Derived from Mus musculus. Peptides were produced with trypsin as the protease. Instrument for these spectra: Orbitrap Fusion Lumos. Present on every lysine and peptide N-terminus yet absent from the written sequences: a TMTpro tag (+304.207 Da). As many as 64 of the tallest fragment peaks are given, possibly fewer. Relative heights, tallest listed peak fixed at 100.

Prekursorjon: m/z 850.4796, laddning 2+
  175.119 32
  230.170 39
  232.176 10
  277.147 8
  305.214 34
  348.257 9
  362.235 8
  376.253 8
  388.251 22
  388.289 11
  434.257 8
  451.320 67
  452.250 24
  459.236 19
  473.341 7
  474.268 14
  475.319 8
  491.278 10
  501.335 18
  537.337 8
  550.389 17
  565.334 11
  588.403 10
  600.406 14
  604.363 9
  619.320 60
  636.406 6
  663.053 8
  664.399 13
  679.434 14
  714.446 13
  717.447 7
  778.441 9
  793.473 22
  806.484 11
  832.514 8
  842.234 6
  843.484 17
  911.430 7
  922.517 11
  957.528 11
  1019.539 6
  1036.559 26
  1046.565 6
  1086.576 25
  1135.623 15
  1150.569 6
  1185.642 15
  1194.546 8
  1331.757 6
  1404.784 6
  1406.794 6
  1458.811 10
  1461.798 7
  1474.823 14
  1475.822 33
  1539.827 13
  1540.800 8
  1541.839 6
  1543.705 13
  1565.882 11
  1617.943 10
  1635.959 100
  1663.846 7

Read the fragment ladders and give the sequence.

The precursor is at m/z 850.4796, its charge is 2+, and its neutral mass is 1698.945 Da.

The y-ion series, read from the C-terminus, with a start of 19.018 (water plus a proton):
y1 451.320: +432.302 = K(+304.21)
y2 550.389: +99.069 = V
y3 679.434: +129.045 = E
y4 793.473: +114.039 = N
y5 922.517: +129.044 = E
y6 1036.559: +114.042 = N
y7 1135.623: +99.064 = V
Between the last y ion and the whole peptide (MH+): 564.33 = a gap consistent with L/I + M(+15.99), or P + Y, after taking off the terminal +304.21

Reading from the N-terminal end, the b series starts at a proton (1.007):
b1 452.250: +451.243 = M(+15.99) with the terminal +304.21
b2 565.334: +113.084 = L/I
b3 664.399: +99.065 = V
b4 778.441: +114.042 = N
b? 1150.569: +372.128 = a gap that this step does not resolve
Mass difference, last b ion to MH+ minus H2O: 531.37 = a gap consistent with K(+304.21) + V

The peptide that matches is M(ox)LVNENEVK, with a calculated mass of 1698.947 Da. The mass differences alone cannot distinguish L from I.

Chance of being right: 0.99
Ion assignments:
y1+ 451.320
y2+ 550.389
y3+ 679.434
y4+ 793.473
y5+ 922.517
y6+ 1036.559
y7+ 1135.623
b1+ 452.250
b2+ 565.334
b3+ 664.399
b4+ 778.441
b7+ 1150.569
y6-NH3+ 1019.539
b2-CH4SO+ 501.335
b3-CH4SO+ 600.406
b4-CH4SO+ 714.446
b5-CH4SO+ 843.484
b6-CH4SO+ 957.528
b7-CH4SO+ 1086.576
b8-CH4SO+ 1185.642
a2+ 537.337
a3+ 636.406
cleaved tag 305.214